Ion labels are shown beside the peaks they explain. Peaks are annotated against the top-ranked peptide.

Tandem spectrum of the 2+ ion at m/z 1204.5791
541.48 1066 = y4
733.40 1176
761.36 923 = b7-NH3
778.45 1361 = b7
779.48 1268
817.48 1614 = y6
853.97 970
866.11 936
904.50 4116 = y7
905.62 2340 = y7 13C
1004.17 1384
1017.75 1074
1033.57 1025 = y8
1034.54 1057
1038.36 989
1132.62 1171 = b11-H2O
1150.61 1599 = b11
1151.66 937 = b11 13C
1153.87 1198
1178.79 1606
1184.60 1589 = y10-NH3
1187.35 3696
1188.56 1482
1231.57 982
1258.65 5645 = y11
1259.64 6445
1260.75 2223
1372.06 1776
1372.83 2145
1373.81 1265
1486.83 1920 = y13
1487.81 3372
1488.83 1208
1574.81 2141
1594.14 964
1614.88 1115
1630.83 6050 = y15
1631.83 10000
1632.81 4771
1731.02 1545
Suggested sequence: ADESYLVGSDLGPAESYLNIER[Label:13C(6)15N(4)] (prob. 0.90)
Chemical formula: C98[13C]6H160N22[15N]4O39
Calculated monoisotopic mass: 2407.1419 Da
Explained intensity: 36%
Backbone bonds with an ion: 7 of 21
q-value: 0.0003
Source protein: Pyruvate carboxylase (pycA, A0A0H3JRU9)
Location: 47-68
Order taken from the database: A1-V7, G8-S9, D10-L11, G12-A14, Y17-L18, N19-R22

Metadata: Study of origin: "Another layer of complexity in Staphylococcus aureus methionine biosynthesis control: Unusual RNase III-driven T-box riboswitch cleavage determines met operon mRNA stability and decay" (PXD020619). Sample: Staphylococcus aureus subsp. aureus str. Newman. Recorded for this sample: strain: Newman; material: cells; medium: chemically defined medium without methionine; treatment: methionine addition after methionine deprivation; dose: 10 mM methionine. Proteolysis was carried out with trypsin. Expect fragment mass errors of up to 0.5 m/z.